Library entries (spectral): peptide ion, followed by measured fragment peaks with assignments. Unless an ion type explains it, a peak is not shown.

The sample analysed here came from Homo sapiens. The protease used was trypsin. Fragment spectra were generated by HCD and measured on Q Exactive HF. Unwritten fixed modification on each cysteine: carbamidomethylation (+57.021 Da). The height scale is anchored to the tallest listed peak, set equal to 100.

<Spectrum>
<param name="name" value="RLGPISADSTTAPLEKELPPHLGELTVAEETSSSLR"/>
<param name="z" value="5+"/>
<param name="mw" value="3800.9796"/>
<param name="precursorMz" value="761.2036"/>
<peaks>
  <Peak mz="288.2026" intensity="6" ion="y2"/>
  <Peak mz="327.2152" intensity="4" ion="b3"/>
  <Peak mz="330.1290" intensity="4" ion="internal-AEE"/>
  <Peak mz="340.1869" intensity="11" ion="internal-PLE"/>
  <Peak mz="375.2357" intensity="18" ion="y3"/>
  <Peak mz="462.2667" intensity="44" ion="y4"/>
  <Peak mz="532.2775" intensity="26" ion="y5-17"/>
  <Peak mz="537.3494" intensity="18" ion="b5"/>
  <Peak mz="541.2886" intensity="8" ion="b11-18(2+)"/>
  <Peak mz="549.2995" intensity="78" ion="y5"/>
  <Peak mz="576.8036" intensity="5" ion="b12-18(2+)"/>
  <Peak mz="606.3688" intensity="5" ion="b6-18"/>
  <Peak mz="624.3824" intensity="7" ion="b6"/>
  <Peak mz="631.3190" intensity="5" ion="internal-PPHLGE"/>
  <Peak mz="632.3343" intensity="5" ion="y6-18"/>
  <Peak mz="650.3478" intensity="100" ion="y6"/>
  <Peak mz="695.4280" intensity="4" ion="b7"/>
  <Peak mz="710.4093" intensity="12" ion="internal-PLEKEL"/>
  <Peak mz="737.7307" intensity="7" ion="b21(3+)"/>
  <Peak mz="775.4190" intensity="6" ion="b22(3+)"/>
  <Peak mz="810.4465" intensity="19" ion="b8"/>
  <Peak mz="837.4443" intensity="23" ion="b24(3+)"/>
  <Peak mz="874.9639" intensity="7" ion="b17-18(2+)"/>
  <Peak mz="875.1448" intensity="13" ion="b25(3+)"/>
  <Peak mz="875.4746" intensity="33" ion="b25(3+) iso1"/>
  <Peak mz="883.9661" intensity="23" ion="b17(2+)"/>
  <Peak mz="890.4227" intensity="16" ion="y8-18"/>
  <Peak mz="908.4323" intensity="43" ion="y8"/>
  <Peak mz="908.8242" intensity="15" ion="b26(3+)"/>
  <Peak mz="909.1516" intensity="33" ion="b26(3+) iso1"/>
  <Peak mz="935.4849" intensity="5" ion="y26(3+)"/>
  <Peak mz="940.5112" intensity="32" ion="b18(2+)"/>
  <Peak mz="965.5129" intensity="15" ion="b28(3+)"/>
  <Peak mz="979.4830" intensity="27" ion="y9"/>
  <Peak mz="998.5297" intensity="7" ion="b10"/>
  <Peak mz="1008.5273" intensity="13" ion="b29(3+)"/>
  <Peak mz="1051.5472" intensity="7" ion="b30(3+)"/>
  <Peak mz="1170.6169" intensity="48" ion="b12"/>
  <Peak mz="1509.7977" intensity="6" ion="b15"/>
  <Peak mz="1510.8040" intensity="8" ion="b15 iso1"/>
</peaks>
</Spectrum>
Confidence in the match: secure, 99%

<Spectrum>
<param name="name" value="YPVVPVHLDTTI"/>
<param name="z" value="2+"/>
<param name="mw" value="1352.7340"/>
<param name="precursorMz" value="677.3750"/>
<peaks>
  <Peak mz="110.0713" intensity="46" ion="imm. H"/>
  <Peak mz="132.1019" intensity="10" ion="y1"/>
  <Peak mz="136.0760" intensity="100" ion="imm. Y"/>
  <Peak mz="215.1383" intensity="7" ion="y2-18"/>
  <Peak mz="233.1279" intensity="44" ion="a2"/>
  <Peak mz="233.1499" intensity="12" ion="y2"/>
  <Peak mz="261.1236" intensity="57" ion="b2"/>
  <Peak mz="296.1971" intensity="40" ion="internal-PVV"/>
  <Peak mz="334.1864" intensity="28" ion="internal-PVH"/>
  <Peak mz="360.1920" intensity="39" ion="b3"/>
  <Peak mz="366.1780" intensity="7" ion="internal-HLD"/>
  <Peak mz="396.7239" intensity="6" ion="b7(2+)"/>
  <Peak mz="431.2643" intensity="20" ion="a4"/>
  <Peak mz="433.2566" intensity="11" ion="internal-VPVH"/>
  <Peak mz="447.2703" intensity="24" ion="internal-PVHL"/>
  <Peak mz="459.2579" intensity="18" ion="b4"/>
  <Peak mz="562.3010" intensity="34" ion="internal-PVHLD"/>
  <Peak mz="595.8429" intensity="5" ion="y11(2+)"/>
  <Peak mz="663.3416" intensity="23" ion="internal-PVHLDT"/>
  <Peak mz="699.3677" intensity="33" ion="y6"/>
  <Peak mz="877.4730" intensity="5" ion="y8-18"/>
  <Peak mz="895.4908" intensity="63" ion="y8"/>
  <Peak mz="994.5541" intensity="35" ion="y9"/>
  <Peak mz="1093.6207" intensity="7" ion="y10"/>
</peaks>
</Spectrum>
Confidence in the match: secure, 99%

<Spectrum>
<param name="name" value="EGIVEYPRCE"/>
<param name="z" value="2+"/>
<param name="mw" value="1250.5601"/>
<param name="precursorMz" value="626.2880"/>
<peaks>
  <Peak mz="102.0548" intensity="25" ion="a1"/>
  <Peak mz="112.0864" intensity="4" ion="imm. R-17"/>
  <Peak mz="136.0759" intensity="58" ion="imm. Y"/>
  <Peak mz="143.1176" intensity="6" ion="internal-GI-28"/>
  <Peak mz="159.0761" intensity="3" ion="a2"/>
  <Peak mz="169.0602" intensity="13" ion="b2-18"/>
  <Peak mz="171.1131" intensity="20" ion="internal-GI"/>
  <Peak mz="187.0715" intensity="54" ion="b2"/>
  <Peak mz="201.1232" intensity="19" ion="internal-VE-28"/>
  <Peak mz="229.1180" intensity="20" ion="internal-VE"/>
  <Peak mz="272.1606" intensity="13" ion="a3"/>
  <Peak mz="282.1450" intensity="15" ion="b3-18"/>
  <Peak mz="300.1554" intensity="53" ion="b3"/>
  <Peak mz="381.2137" intensity="6" ion="b4-18"/>
  <Peak mz="399.2247" intensity="4" ion="b4"/>
  <Peak mz="464.1921" intensity="5" ion="y3"/>
  <Peak mz="510.2584" intensity="4" ion="b5-18"/>
  <Peak mz="544.2167" intensity="17" ion="y4-17"/>
  <Peak mz="561.2455" intensity="76" ion="y4"/>
  <Peak mz="724.3080" intensity="97" ion="y5"/>
  <Peak mz="835.3403" intensity="15" ion="y6-18"/>
  <Peak mz="853.3508" intensity="100" ion="y6"/>
  <Peak mz="952.4177" intensity="89" ion="y7"/>
</peaks>
</Spectrum>
Confidence in the match: secure, 99%